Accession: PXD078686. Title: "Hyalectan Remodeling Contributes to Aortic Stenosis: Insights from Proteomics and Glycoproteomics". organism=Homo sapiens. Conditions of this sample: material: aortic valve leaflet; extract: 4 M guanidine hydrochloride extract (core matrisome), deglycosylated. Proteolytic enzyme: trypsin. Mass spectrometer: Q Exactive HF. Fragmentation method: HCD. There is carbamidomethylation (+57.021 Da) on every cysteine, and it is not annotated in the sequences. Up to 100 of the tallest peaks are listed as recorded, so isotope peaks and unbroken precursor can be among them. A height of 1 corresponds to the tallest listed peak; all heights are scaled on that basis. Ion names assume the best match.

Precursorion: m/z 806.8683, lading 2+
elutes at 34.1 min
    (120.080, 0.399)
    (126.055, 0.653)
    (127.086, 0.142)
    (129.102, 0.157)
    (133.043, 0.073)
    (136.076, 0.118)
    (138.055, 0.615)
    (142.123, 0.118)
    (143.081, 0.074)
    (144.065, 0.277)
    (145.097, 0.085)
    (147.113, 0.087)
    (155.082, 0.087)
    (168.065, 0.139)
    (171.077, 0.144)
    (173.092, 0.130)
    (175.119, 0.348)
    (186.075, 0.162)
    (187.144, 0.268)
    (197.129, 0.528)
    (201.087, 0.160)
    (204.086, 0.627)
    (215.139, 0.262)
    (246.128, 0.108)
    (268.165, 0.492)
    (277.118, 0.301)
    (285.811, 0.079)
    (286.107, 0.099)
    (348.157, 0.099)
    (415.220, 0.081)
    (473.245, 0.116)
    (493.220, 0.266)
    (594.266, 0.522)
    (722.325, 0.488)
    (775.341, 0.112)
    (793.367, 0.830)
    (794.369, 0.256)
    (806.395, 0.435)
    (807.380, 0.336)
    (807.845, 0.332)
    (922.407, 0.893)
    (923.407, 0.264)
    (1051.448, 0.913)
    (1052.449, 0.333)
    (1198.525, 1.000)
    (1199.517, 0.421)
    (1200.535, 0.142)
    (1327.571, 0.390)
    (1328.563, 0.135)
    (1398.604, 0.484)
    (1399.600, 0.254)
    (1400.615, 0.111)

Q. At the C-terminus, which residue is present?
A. R, that is, arginine.

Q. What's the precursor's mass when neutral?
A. Result 1611.722 Da; calc: (m/z − 1.00728) × 2.

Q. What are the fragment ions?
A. y1 +R at 175.119; y4 +SAC at 493.220; y5 +T at 594.266; y6 +Q at 722.325; y7 +A at 793.367; y8 +E at 922.407; y9 +E at 1051.448; y10 +F at 1198.525; y11 +E at 1327.571; y12 +A at 1398.604; b2 +LT at 215.139; b4 +AE at 415.220; y7-H2O at 775.341; b2-H2O at 197.129; b3-H2O at 268.165; a2 at 187.144; TA-CO internal at 145.097; TA-H2O internal at 155.082; TA internal at 173.092; AE internal at 201.087; EF internal at 277.118; AEF internal at 348.157; imm(F) at 120.080; imm(C(cam)) at 133.043; y7 isotope at 794.369; y8 isotope at 923.407; y9 isotope at 1052.449; y11 isotope at 1328.563; y12 isotope at 1399.600; y12 2nd isotope at 1400.615

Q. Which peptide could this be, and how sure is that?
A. LTAEFEEAQTSACR - secure, 99%

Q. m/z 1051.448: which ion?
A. The signal at m/z 1051.448 corresponds to y9, namely the last 9 residues (EEAQTSACR), charge 1+.